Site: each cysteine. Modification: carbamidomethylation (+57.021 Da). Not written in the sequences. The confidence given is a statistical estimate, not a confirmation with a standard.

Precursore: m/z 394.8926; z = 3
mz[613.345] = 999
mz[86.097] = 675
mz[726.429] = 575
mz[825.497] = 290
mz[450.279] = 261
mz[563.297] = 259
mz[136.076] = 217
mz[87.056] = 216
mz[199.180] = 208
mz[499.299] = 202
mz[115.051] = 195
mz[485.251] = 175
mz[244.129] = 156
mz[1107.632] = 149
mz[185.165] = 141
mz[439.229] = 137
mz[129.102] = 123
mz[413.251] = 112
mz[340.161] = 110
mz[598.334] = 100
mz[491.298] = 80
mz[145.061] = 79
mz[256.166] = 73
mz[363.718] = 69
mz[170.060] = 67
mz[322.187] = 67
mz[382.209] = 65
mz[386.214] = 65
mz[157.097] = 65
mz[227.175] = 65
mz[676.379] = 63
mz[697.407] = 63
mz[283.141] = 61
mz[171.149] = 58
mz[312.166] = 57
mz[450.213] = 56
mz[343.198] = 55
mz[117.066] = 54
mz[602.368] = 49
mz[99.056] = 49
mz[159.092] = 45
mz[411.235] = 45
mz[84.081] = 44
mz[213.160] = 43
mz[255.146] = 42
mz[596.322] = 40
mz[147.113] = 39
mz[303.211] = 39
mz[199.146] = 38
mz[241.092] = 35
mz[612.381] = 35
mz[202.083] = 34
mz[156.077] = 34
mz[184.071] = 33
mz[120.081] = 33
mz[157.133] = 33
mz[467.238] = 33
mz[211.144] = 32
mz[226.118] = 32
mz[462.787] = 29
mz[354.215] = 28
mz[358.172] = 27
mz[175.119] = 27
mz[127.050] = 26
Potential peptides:
1) GGSGVVIYFRK, 0.99
Explained intensity: 73%; Bonds covered: 9 of 10; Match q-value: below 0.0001; Precursor neutral mass: 1181.656 Da
Ion assignments: imm(K-NH3) 84.08 | imm(L/I) 86.10 | a2 87.06 | b2 115.05 | int(GS-CO) 117.07 | imm(F) 120.08 | int(GS-H2O) 127.05 | y1-H2O 129.10 | imm(Y) 136.08 | int(GS) 145.06 | y1 147.11 | int(GV) 157.10 | int(VV-CO) 171.15 | b3-H2O 184.07 | int(VI-CO) 185.17 | int(VV) 199.15 | b3 202.08 | int(VI) 213.16 | int(SGV-H2O) 226.12 | b4-H2O 241.09 | int(SGV) 244.13 | int(GVV) 256.17 | y2 303.21 | b5-H2O 340.16 | int(SGVV) 343.20 | b5 358.17 | y5++ 363.72 | y6++ 413.25 | b6-H2O 439.23 | y3 450.28 | y7++ 462.79 | int(YFR) 467.24 | y8++ 491.30 | y4-NH3 596.32 | y4 613.35 | y5 726.43 | y6 825.50 | y10-H2O 1107.63

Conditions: This one is from Sordaria macrospora. Sample details: strain: R19027 (wild type); genotype: wild type; genome: PRJNA391581; material: mycelium; time: 7 days; medium: BMM liquid medium; method: trypsin digestion, pH 8. Digestion protease: trypsin.